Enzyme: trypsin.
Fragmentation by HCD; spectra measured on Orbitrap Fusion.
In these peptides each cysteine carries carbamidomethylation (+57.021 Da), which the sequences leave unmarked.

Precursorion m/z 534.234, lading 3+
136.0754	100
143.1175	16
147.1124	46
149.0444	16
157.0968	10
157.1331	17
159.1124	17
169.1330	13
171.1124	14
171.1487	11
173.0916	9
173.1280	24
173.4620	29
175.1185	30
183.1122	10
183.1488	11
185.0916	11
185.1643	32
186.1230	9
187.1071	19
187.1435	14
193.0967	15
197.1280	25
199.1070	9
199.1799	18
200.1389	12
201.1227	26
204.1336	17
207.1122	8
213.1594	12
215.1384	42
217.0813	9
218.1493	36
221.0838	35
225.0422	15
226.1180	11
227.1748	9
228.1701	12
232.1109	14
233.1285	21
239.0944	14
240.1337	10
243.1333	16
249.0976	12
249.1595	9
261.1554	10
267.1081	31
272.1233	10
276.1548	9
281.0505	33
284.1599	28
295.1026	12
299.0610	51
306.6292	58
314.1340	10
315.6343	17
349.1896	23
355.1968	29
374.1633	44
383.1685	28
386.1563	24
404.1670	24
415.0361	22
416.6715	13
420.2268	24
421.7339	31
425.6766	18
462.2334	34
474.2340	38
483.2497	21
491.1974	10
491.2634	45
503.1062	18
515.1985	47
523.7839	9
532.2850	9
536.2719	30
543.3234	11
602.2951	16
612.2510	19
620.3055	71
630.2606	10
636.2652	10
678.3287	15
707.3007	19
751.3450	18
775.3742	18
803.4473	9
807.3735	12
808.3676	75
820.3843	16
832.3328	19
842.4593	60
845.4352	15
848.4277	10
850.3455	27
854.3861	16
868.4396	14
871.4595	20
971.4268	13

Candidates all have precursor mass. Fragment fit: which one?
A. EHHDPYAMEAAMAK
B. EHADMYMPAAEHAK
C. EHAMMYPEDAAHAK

Pick A, EHHDPYAMEAAMAK. Matches (b and y ions) = 12 for A, 3 for B and 3 for C.

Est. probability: 0.99
Assignments: 136.08 = Imm-Y | 147.11 = y1 | 200.14 = y2-H2O | 201.12 = y2-NH3 | 218.15 = y2 | 249.10 = b2-H2O | 267.11 = b2 | 272.12 = internal EAA | 349.19 = y3 | 386.16 = b3-H2O | 404.17 = b3 | 416.67 = b7-H2O++ | 420.23 = y4 | 425.68 = b7++ | 474.23 = y5-NH3 | 491.20 = b8++ | 491.26 = y5 | 602.30 = y6-H2O | 620.31 = y6 | 751.35 = y7 | 832.33 = b7-H2O | 850.35 = b7